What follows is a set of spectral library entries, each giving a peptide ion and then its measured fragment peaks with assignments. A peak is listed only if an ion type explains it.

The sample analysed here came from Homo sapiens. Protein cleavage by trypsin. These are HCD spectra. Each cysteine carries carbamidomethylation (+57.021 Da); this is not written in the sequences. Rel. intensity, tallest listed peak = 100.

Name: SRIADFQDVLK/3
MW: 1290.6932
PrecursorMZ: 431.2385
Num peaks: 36
101.072 9 imm(Q)
120.081 100 imm(F)
129.103 26 y1-H2O
130.087 25 y1-NH3
147.113 43 y1
157.134 4 internal IA-CO
185.129 4 internal IA
185.165 6 internal VL-CO
187.072 2 internal AD
187.108 7 internal DV-CO
213.160 3 internal VL
215.103 8 internal DV
227.114 16 b2-NH3
242.187 3 y2-H2O
244.141 13 b2
260.197 22 y2
272.146 1 b5^2+
300.156 3 internal IAD
329.230 3 a3
343.162 6 internal QDV
357.224 14 b3
359.265 9 y3
366.700 4 y6-NH3^2+
391.164 3 internal DFQ
400.269 5 a4
428.262 15 b4
474.293 26 y4
543.289 84 b5
584.339 2 y5-H2O
585.325 23 y5-NH3
602.353 12 y5
690.359 15 b6
749.424 4 y6
847.416 1 y7-NH3
933.443 5 b8
935.490 2 y8
Match probability: 0.99